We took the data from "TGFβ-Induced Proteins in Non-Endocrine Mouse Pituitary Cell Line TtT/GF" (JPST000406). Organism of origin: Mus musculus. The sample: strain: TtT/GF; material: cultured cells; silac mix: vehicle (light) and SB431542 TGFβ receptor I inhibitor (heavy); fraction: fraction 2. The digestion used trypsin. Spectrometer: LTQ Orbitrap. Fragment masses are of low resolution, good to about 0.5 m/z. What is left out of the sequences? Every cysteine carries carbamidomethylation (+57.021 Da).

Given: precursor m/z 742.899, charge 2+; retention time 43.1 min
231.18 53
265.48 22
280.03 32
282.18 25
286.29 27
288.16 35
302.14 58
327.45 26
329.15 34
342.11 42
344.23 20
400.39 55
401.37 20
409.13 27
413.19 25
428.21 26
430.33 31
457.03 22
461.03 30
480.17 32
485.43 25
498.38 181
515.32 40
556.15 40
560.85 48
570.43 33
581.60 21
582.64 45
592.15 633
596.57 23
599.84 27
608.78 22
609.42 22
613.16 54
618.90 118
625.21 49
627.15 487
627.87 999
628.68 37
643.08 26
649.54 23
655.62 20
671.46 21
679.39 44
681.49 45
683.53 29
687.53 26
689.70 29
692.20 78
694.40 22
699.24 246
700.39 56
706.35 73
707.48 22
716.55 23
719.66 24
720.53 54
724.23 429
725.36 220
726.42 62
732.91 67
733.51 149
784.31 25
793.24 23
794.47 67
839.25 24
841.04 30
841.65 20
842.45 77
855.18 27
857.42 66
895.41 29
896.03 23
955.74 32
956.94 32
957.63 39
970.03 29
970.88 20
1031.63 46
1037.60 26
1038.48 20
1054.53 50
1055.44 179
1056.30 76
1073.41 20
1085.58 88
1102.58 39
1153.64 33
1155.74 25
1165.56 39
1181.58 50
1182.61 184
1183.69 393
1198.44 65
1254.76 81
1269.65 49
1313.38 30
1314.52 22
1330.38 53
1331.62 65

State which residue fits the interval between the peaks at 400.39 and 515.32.
For a gap of 114.93, the match is aspartate (D), with residue mass 115.03.

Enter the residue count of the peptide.
Peptide length = 13 residues.

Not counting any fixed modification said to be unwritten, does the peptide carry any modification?
Yes. What should be reported: a heavy SILAC label on K12 and a heavy SILAC label on K13.

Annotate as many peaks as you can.
400.39 -> y3 +LK[Label:13C(6)]K[Label:13C(6)], 515.32 -> y4 +D, 957.63 -> y8, 1183.69 -> y10 +PE, 592.15 -> y10++, 1254.76 -> y11 +A, 627.87 -> y11++, 231.18 -> b2 +TE, 302.14 -> b3 +A, 857.42 -> b8, 1085.58 -> b10 +LD, 498.38 -> y4-NH3, 618.90 -> y11-H2O++, 625.21 -> b6-H2O, 401.37 -> y3 M+1

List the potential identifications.
TEAPEDVDLDLK[Label:13C(6)]K[Label:13C(6)]
Est. probability: 0.99
Also possible: none close

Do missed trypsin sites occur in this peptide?
None were missed.

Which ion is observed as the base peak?
m/z 627.87 is due to y11++, that is, the last 11 residues (APEDVDLDLKK), charge 2+.

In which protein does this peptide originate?
LIM domain and actin-binding protein 1 (Lima1, Q9ERG0), residues 563 to 575.